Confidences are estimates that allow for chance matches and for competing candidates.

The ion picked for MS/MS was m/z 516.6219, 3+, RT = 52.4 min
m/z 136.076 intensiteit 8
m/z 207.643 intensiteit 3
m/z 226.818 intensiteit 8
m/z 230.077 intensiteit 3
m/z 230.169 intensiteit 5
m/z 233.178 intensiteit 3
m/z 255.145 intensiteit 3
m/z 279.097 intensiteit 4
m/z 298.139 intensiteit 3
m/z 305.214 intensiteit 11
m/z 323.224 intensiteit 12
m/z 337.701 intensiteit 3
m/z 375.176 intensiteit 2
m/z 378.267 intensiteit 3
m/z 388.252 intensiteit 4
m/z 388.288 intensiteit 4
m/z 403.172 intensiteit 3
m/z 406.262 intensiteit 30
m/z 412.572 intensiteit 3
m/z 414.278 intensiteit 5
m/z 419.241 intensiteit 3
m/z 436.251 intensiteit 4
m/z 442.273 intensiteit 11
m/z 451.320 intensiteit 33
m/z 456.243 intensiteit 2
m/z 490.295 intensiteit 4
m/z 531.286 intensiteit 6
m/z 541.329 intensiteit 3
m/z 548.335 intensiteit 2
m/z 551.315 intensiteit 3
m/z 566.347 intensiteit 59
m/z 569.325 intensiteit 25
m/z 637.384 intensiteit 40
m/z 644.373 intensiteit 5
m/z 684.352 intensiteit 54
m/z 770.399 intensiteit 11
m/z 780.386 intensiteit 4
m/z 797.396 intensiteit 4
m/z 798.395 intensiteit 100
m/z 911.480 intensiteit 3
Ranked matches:
1. [+304.2071]-TYDNLADK[+304.2071]	99%
Mods: a TMTpro tag on the N-terminus and a TMTpro tag on K8
Elemental formula: C56[13C]14H112N12[15N]4O22
Calculated monoisotopic mass: 1546.8488 Da
Precursor mass error: -3.2 ppm
Share of listed intensity explained: 79%
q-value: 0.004
Observed mass: 1546.844 Da
Order not fixed by the main ion series: none
Annotation: 451.320 [y1], 566.347 [y2], 637.384 [y3], 406.262 [b1], 569.325 [b2], 684.352 [b3], 798.395 [b4], 911.480 [b5], 548.335 [y2-H2O], 551.315 [b2-H2O], 780.386 [b4-H2O], 378.267 [a1], 541.329 [a2], 770.399 [a4], 230.077 [internal-DN], 279.097 [internal-YD], 136.076 [imm(Y)], 305.214 [cleaved tag]

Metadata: The proteins were cleaved with trypsin. MS/MS acquired on Orbitrap Fusion Lumos.